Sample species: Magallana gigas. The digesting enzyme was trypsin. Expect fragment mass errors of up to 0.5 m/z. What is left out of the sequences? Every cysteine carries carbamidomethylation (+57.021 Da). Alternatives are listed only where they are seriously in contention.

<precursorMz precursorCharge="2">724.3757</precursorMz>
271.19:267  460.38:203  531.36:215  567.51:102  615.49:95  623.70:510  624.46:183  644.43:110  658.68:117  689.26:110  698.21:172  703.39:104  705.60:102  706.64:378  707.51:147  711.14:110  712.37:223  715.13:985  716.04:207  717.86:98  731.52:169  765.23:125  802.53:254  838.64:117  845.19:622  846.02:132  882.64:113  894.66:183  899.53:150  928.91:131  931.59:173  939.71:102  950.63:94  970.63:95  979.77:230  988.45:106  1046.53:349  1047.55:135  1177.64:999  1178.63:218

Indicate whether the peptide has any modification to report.
No modifications to list.

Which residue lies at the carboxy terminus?
Lysine, i.e. K.

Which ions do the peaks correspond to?
271.19 b3, 460.38 y4, 531.36 y5, 644.43 y6, 715.13 parent-H2O++, 731.52 y7, 802.53 y8, 931.59 y9, 988.45 b10, 1046.53 y10, 1047.55 y10 M+1, 1177.64 y11, 1178.63 y11 M+1

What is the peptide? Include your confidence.
NGVMDEASIATVLK (99%)

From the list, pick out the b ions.
b3 and b10.

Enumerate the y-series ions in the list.
y4, y5, y6, y7, y8, y9, y10 and y11.